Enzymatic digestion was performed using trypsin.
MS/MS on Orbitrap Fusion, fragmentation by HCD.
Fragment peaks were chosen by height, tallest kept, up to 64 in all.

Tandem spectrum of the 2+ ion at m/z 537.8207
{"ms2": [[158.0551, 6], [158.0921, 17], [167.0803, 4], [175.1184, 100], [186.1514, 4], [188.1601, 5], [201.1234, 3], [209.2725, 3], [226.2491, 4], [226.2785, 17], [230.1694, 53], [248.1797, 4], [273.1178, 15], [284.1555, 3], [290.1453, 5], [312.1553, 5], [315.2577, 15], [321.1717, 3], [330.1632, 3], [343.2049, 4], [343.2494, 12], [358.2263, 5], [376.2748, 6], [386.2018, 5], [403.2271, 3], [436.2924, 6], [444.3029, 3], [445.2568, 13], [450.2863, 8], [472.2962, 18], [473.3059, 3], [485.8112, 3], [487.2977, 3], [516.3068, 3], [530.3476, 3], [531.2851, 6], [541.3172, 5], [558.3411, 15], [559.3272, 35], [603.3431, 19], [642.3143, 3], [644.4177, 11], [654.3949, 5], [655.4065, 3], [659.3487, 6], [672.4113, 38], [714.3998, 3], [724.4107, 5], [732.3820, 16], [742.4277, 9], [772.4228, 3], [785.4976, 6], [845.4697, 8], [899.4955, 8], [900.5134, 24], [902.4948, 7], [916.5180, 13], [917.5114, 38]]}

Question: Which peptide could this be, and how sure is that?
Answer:
#1 (+229.16)-IESLIDR - 98%

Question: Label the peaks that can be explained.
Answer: 175.1184 is y1; 230.1694 is intact tag; 672.4113 is b4; 559.3272 is b3; 900.5134 is b6; 603.3431 is y5; 472.2962 is b2; 158.0921 is y1-NH3; 732.3820 is y6; 315.2577 is a1; 273.1178 is y2-NH3; 343.2494 is b1; 644.4177 is a4; 785.4976 is b5; 541.3172 is b3-H2O; 654.3949 is b4-H2O; 386.2018 is y3-NH3; 312.1553 is int. ESL-H2O; 290.1453 is y2; 330.1632 is int. ESL; 201.1234 is int. SL; 516.3068 is y4; 403.2271 is y3; 444.3029 is a2